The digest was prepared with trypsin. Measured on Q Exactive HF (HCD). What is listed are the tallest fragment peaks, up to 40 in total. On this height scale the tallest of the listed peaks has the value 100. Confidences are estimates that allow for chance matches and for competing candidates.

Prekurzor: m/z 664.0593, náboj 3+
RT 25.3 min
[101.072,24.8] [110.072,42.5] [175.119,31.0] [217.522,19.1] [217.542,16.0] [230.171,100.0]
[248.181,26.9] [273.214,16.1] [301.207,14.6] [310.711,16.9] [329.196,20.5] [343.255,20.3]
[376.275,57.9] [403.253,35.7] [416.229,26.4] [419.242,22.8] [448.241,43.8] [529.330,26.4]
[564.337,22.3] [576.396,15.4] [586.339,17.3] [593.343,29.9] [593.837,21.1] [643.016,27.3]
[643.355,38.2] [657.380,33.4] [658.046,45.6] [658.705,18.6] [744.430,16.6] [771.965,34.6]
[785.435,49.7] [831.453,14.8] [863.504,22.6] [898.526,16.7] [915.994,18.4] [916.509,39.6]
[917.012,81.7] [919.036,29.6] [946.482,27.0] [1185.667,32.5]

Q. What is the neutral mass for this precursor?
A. Mass (neutral) 1989.156 Da, computed as (m/z − 1.00728) × 3.

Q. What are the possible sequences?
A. (+229.16)-W(+31.99)K(+229.16)PPQGTESIK(+229.16)
Probability correct: 90%

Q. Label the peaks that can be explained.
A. {"101.072": "imm(Q)", "230.171": "intact tag", "376.275": "y1", "403.253": "b2++", "448.241": "b1", "564.337": "b5++", "576.396": "y3", "593.343": "y9++", "658.046": "prec-H2O+++", "771.965": "y10++", "863.504": "y6", "1185.667": "y9"}

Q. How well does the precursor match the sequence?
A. Error +2.9 ppm vs. calculated m/z 664.0574.